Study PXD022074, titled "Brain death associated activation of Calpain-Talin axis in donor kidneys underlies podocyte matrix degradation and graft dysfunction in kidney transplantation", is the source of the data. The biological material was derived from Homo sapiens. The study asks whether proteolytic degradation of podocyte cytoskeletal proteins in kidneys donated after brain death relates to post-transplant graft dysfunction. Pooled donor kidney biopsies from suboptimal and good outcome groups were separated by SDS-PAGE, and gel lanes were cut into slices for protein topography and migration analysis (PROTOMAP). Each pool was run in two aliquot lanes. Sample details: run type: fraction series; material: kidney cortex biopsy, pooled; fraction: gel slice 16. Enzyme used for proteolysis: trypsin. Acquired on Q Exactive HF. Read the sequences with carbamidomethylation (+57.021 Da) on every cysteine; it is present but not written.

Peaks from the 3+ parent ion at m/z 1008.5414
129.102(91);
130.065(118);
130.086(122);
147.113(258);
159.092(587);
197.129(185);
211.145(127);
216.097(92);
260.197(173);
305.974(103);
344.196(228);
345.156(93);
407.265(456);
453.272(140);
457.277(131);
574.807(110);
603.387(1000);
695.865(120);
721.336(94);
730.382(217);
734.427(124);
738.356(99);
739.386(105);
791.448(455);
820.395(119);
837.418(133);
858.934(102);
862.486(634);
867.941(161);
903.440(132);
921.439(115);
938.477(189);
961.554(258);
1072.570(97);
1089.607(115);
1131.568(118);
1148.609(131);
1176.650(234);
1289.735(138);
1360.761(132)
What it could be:
1. QEPFHVVTPLLESWALSQVAGMPVFLK	confident
PTMs: none
Calculated mass: 3022.5990 Da
Precursor error: +1.1 ppm
Matched intensity: 93%
Cleavages seen: 18 of 26
Taxon: Homo sapiens
Measured neutral mass: 3022.602 Da
Stretches of unproven order: Q1-V6, P9-L10, L11-E12, P23-V24
Fragment annotation:
129.102 → y1-H2O
130.086 → y1-NH3
147.113 → y1
159.092 → imm W
197.129 → PV internal
211.145 → PL internal
216.097 → SQ internal
260.197 → y2
344.196 → PVF internal
345.156 → SWA internal
407.265 → y3
453.272 → PLLE internal
457.277 → PVFL internal
574.807 → b10 2+
603.387 → y5
695.865 → b12 2+
721.336 → b6-NH3
730.382 → b13-H2O 2+
734.427 → y6
738.356 → b6
739.386 → b13 2+
791.448 → y7
820.395 → b7-NH3
837.418 → b7
858.934 → b15-H2O 2+
862.486 → y8
867.941 → b15 2+
921.439 → b8-NH3
938.477 → b8
961.554 → y9
1089.607 → y10
1148.609 → b10
1176.650 → y11
1289.735 → y12
1360.761 → y13